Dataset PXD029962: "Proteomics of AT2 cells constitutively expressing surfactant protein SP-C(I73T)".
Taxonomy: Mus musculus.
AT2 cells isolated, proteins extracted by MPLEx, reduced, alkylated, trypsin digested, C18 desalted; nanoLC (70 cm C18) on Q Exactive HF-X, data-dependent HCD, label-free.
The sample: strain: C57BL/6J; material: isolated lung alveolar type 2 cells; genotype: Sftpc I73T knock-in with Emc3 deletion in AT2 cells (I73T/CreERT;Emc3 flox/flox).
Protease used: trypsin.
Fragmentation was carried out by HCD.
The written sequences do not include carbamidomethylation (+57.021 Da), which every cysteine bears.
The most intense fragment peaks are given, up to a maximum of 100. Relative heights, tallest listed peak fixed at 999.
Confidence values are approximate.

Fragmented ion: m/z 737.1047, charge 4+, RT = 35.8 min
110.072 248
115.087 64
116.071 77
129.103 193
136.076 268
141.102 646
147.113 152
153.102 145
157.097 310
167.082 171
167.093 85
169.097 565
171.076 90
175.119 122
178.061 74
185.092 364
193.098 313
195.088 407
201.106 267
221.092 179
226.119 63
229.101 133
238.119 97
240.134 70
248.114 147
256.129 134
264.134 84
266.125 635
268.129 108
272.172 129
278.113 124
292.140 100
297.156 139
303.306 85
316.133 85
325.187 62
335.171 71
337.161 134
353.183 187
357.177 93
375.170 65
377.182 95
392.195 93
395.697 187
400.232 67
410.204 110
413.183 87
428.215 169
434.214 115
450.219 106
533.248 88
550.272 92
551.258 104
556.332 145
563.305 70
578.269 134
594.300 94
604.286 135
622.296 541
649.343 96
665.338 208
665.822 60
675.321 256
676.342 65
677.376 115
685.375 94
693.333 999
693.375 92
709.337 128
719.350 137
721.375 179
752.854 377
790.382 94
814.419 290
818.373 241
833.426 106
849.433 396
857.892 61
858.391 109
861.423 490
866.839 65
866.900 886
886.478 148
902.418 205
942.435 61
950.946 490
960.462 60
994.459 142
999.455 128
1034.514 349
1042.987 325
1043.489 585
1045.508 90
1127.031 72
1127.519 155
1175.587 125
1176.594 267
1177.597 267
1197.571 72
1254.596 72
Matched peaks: 110.072 [Imm-H] | 141.102 [internal AP-CO] | 157.097 [internal PS-CO] | 167.082 [internal PS-H2O] | 167.093 [a(2)] | 169.097 [internal AP] | 175.119 [y(1)] | 185.092 [internal PS] | 195.088 [b(2)] | 201.106 [internal PM-CO] | 226.119 [internal QP] | 229.101 [internal PM] | 238.119 [internal APS-H2O] | 240.134 [internal AAP] | 248.114 [b(3)-H2O] | 256.129 [internal APS] | 266.125 [b(3)] | 272.172 [y(2)] | 316.133 [internal PMS] | 353.183 [internal PAPS] | 357.177 [internal APST] | 395.697 [b(9)²⁺] | 400.232 [y(3)] | 428.215 [internal PSTAA] | 533.248 [b(6)-H2O] | 551.258 [b(6)] | 556.332 [y(4)] | 578.269 [y(15)³⁺] | 594.300 [a(7)] | 604.286 [b(7)-H2O] | 622.296 [b(7)] | 665.338 [a(8)] | 665.822 [y(11)²⁺] | 675.321 [b(8)-H2O] | 685.375 [y(5)] | 693.333 [b(8)] | 709.337 [y(12)²⁺] | 752.854 [y(13)²⁺] | 790.382 [b(9)] | 814.419 [y(6)] | 818.373 [y(14)²⁺] | 833.426 [a(10)] | 857.892 [y(15)-H2O²⁺] | 858.391 [y(15)-NH3²⁺] | 861.423 [b(10)] | 866.900 [y(15)²⁺] | 902.418 [y(16)²⁺] | 942.435 [y(17)-NH3²⁺] | 950.946 [y(17)²⁺] | 994.459 [y(18)²⁺] | 999.455 [y(8)-NH3] | 1042.987 [y(19)²⁺] | 1043.489 [y(19)²⁺ M+1] | 1045.508 [b(12)] | 1127.031 [y(21)²⁺] | 1127.519 [y(9)-NH3]
Putative peptide: GHAPSTAAPAPSPAPMSSSVQSDEERQPR
Estimated probability: 99%
Modified residues: none; Formula: C121H193N39O45S; Theoretical neutral mass: 2944.3733 Da; Mass error: +5.5 ppm; From protein: Transmembrane protein 163 (Tmem163, Q8C996); Position in protein: 24-52; Organism: Mus musculus